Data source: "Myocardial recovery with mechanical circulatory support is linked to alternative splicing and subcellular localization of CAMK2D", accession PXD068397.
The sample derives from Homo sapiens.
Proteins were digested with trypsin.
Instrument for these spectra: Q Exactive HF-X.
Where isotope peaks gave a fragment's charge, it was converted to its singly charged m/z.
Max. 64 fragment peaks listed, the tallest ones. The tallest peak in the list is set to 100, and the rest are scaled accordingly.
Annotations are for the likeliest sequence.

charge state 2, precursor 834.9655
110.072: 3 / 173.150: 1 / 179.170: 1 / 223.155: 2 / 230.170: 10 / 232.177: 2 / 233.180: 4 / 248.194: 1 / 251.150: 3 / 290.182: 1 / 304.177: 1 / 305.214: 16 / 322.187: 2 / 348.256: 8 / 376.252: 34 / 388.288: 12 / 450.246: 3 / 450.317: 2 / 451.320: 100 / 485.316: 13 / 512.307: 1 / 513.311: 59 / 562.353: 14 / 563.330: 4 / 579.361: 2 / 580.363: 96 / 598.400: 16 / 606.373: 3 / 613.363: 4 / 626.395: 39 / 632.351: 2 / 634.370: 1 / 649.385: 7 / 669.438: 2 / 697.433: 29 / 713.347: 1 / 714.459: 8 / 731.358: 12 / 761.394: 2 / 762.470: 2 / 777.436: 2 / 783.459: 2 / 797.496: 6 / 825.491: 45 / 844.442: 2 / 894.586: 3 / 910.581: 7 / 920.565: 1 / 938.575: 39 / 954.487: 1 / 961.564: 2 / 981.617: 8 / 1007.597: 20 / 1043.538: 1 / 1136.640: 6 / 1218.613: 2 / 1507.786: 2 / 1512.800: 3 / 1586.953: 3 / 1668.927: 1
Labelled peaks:
mz,ion
110.072,imm H
223.155,internal-HI-CO
251.150,internal-HI
305.214,whole tag
322.187,internal-HIA
348.256,a1
376.252,b1
450.246,internal-HIAQ
451.320,y1
485.316,a2
513.311,b2
562.353,y2-H2O
580.363,y2
598.400,a3
626.395,b3
669.438,a4
697.433,b4
713.347,y3-H2O
731.358,y3
797.496,a5
825.491,b5
844.442,y4
910.581,a6
920.565,b6-H2O
938.575,b6
954.487,y5-H2O
1043.538,y6
1218.613,b8
1668.927,prec
Top candidate: [TMTpro]-AHIAQLC[Trioxidation]EK[TMTpro], 90%
Elemental formula: C59[13C]14H123N15[15N]4O22S
Calculated mass: 1667.9162 Da
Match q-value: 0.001
Measured neutral mass: 1667.916 Da
Order taken from the database: none